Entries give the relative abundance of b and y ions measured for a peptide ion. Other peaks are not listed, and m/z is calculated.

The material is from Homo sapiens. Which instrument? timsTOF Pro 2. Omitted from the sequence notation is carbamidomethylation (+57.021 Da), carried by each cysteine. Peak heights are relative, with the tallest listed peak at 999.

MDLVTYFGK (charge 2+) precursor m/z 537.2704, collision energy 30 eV
247.075 570 b2
351.203 610 y3
360.159 697 b3
514.266 369 y4
560.275 154 b5
615.314 999 y5
714.382 483 y6
827.466 771 y7
942.493 449 y8

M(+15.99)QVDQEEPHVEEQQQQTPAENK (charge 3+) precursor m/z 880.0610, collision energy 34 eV
276.101 539 b2
375.170 586 b3
390.198 494 y3
490.197 276 b4
555.730 505 b9^2
558.288 792 y5
618.255 459 b5
659.336 368 y6
669.785 574 b11^2
734.306 999 b12^2
747.298 241 b6
787.394 482 y7
862.365 448 b14^2
876.340 126 b7
881.921 597 y15^2
915.453 115 y8
926.394 413 b15^2
990.424 344 b16^2
1010.964 126 y17^2
1040.948 299 b17^2
1043.512 126 y9
1074.993 482 y18^2
1089.474 149 b18^2
1132.507 528 y19^2
1182.041 379 y20^2

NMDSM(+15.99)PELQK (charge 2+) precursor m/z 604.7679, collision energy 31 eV
246.091 578 b2
275.171 558 y2
361.118 450 b3
388.255 509 y3
448.150 284 b4
517.298 715 y4
595.185 999 b5
614.351 509 y5
761.386 568 y6
821.280 206 b7
848.418 353 y7
963.445 460 y8

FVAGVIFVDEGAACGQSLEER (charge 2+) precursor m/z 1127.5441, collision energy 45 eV
304.162 516 y2
375.203 633 b4
433.204 999 y3
474.271 350 b5
546.288 599 y4
587.355 682 b6
633.320 183 y5
734.424 733 b7
818.400 383 y7
833.492 383 b8
978.431 416 y8
1049.468 583 y9
1077.562 183 b10
1177.527 633 y11
1205.620 549 b12

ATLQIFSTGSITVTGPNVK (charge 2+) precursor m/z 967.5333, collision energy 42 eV
286.176 457 b3
360.224 314 y3
414.235 999 b4
457.277 207 y4
514.298 571 y5
527.319 549 b5
615.346 392 y6
674.387 300 b6
714.414 157 y7
761.419 228 b7
815.462 314 y8
862.467 71 b8
1072.600 350 y11
1119.604 314 b11
1173.647 150 y12
1260.679 71 y13
1407.748 171 y14

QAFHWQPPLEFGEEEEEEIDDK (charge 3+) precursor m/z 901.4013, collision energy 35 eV
377.167 356 y3
448.214 329 b7^2
490.251 192 y4
496.741 917 b8^2
553.283 547 b9^2
617.804 712 b10^2
619.293 137 y5
661.268 794 y11^2
670.310 780 b5
691.338 602 b11^2
719.849 999 b12^2
734.802 999 y12^2
748.336 575 y6
784.370 575 b13^2
798.368 301 b6
799.323 315 y13^2
877.379 329 y7
913.413 725 b15^2
952.918 315 y16^2
977.934 150 b16^2
1006.421 137 y8
1105.558 150 b9